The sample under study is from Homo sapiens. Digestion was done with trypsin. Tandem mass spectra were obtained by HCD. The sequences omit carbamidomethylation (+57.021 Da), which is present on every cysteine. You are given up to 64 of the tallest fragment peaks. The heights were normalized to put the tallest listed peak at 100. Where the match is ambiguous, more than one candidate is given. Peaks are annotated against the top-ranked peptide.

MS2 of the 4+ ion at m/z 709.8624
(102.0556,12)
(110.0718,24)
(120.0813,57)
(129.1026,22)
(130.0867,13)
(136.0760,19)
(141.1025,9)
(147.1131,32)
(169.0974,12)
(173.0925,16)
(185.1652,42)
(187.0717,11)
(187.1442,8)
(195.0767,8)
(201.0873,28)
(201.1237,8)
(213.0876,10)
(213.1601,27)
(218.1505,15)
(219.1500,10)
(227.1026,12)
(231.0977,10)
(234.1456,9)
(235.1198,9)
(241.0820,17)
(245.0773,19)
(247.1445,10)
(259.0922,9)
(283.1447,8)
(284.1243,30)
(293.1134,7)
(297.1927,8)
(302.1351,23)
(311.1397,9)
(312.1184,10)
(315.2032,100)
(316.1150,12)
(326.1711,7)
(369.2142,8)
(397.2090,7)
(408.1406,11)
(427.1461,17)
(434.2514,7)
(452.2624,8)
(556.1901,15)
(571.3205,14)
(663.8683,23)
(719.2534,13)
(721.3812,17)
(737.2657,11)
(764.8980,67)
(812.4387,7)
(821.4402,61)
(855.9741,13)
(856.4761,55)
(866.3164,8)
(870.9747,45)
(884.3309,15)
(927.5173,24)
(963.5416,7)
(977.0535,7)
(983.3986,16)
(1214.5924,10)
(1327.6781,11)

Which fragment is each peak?
147.1131 y1 +K
218.1505 y2 +A
315.2032 y3 +P
452.2624 y4 +H
663.8683 y12++
721.3812 y13++ +D
764.8980 y14++ +S
821.4402 y15++ +L
870.9747 y16++ +V
927.5173 y17++ +I
977.0535 y18++ +V
259.0922 b2 +EE
737.2657 b6
884.3309 b7 +F
983.3986 b8 +V
129.1026 y1-H2O
130.0867 y1-NH3
201.1237 y2-NH3
297.1927 y3-H2O
434.2514 y4-H2O
812.4387 y15-H2O++
241.0820 b2-H2O
312.1184 b3-H2O
427.1461 b4-H2O
556.1901 b5-H2O
719.2534 b6-H2O
866.3164 b7-H2O
102.0556 a1
231.0977 a2
302.1351 a3
141.1025 int. PA-CO
169.0974 int. PA
173.0925 int. EA-CO
185.1652 int. VI-CO
187.0717 int. AD
201.0873 int. EA
213.1601 int. VI
219.1500 int. FV-CO
235.1198 int. HP
245.0773 int. DE
247.1445 int. FV
283.1447 int. YF-CO
293.1134 int. EY
311.1397 int. YF
316.1150 int. EAD
408.1406 int. DEY
110.0718 H immonium
120.0813 F immonium
136.0760 Y immonium

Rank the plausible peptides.
EEADEYFVIVLSDANLSRYGIHPAK
Estimated probability: 99%
Other possibilities: none